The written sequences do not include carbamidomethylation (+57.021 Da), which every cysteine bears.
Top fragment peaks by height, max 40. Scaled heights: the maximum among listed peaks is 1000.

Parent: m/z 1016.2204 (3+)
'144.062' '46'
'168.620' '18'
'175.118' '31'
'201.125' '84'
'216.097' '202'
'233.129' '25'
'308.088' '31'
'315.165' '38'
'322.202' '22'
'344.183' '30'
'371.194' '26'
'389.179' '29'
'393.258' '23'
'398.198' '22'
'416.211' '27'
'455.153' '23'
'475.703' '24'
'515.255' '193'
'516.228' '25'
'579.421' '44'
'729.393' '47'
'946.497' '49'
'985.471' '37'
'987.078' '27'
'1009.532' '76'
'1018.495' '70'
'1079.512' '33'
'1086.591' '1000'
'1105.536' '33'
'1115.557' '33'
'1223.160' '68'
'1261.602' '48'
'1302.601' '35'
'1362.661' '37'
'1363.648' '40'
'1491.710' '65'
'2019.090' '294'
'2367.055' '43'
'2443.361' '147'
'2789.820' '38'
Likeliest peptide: SQVTSTPISKPPPPLETSLPFLTIPENR
Est. probability: 0.90
Formula: C138H224N34O43 | Calculated mass: 3045.6387 Da | Error: +0.2 ppm | Explained intensity: 55% | Cleavages seen: 8 of 27 | Protein match: KN motif and ankyrin repeat domain-containing protein 1 (KANK1, Q14678) | Organism: Homo sapiens | Order not fixed by the main ion series: S1-Q2, S5-T6, P7-L19, P20-L22, T23-I24, P25-N27
Annotation:
- 175.118: y1
- 515.255: y4
- 729.393: y6
- 1086.591: y9
- 2443.361: y22
- 216.097: b2
- 315.165: b3
- 416.211: b4
- 398.198: b4-18
- 344.183: internal LET

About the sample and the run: Taxonomy: Homo sapiens. Enzyme: trypsin. MS/MS acquired on Q Exactive.